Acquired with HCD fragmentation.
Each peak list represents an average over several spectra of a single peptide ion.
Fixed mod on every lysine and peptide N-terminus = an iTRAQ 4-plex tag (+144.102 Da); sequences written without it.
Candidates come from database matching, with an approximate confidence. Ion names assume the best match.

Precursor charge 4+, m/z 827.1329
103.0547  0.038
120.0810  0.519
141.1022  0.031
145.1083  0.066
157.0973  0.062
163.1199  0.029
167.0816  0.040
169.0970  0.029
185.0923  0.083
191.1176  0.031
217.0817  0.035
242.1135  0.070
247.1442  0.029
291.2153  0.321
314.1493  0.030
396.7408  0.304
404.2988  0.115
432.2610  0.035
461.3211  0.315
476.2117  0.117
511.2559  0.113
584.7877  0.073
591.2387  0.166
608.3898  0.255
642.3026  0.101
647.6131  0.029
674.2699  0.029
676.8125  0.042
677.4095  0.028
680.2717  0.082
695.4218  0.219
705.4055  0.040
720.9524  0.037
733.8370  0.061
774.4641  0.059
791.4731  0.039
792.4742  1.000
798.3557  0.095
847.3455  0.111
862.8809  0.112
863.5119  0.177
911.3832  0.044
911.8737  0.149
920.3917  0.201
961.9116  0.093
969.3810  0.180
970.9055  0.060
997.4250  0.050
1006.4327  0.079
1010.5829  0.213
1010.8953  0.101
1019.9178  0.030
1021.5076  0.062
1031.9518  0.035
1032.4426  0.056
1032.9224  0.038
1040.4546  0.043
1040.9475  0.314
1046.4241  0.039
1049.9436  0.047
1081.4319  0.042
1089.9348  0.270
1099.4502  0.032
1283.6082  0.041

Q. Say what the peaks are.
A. y1 291.2153; y2 404.2988; y3 461.3211; y4 608.3898; y5 695.4218; y6 792.4742; y6^2+ 396.7408; y7 863.5119; y7^2+ 432.2610; y8 1010.5829; b3 476.2117; b4 591.2387; b7 1021.5076; b7^2+ 511.2559; b8^2+ 584.7877; b9 1283.6082; b9^2+ 642.3026; b12^2+ 847.3455; b13^2+ 911.8737; b14^2+ 969.3810; y5-H2O 677.4095; y6-H2O 774.4641; b10-H3PO4^2+ 676.8125; b11-H3PO4^2+ 733.8370; b12-H3PO4^2+ 798.3557; b13-H3PO4^2+ 862.8809; b14-H3PO4^2+ 920.3917; b15-H2O^2+ 1010.8953; b16-H3PO4^2+ 1006.4327; b16-H2O^2+ 1046.4241; b17-H3PO4^2+ 1049.9436; b17-H2O^2+ 1089.9348; int(AP-CO) 141.1022; int(PS-CO) 157.0973; int(PS-H2O) 167.0816; int(AP) 169.0970; int(PS) 185.0923; int(DT) 217.0817; int(VF) 247.1442; imm(F) 120.0810; cleaved tag 145.1083

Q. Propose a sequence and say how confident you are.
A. SEDDSAKFDS(ph)NEEDTASVFAPSFGLK
Estimated confidence: near certain, 99%

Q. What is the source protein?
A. DNA topoisomerase 2-beta (Top2b, Q64511), residues 1444 to 1469.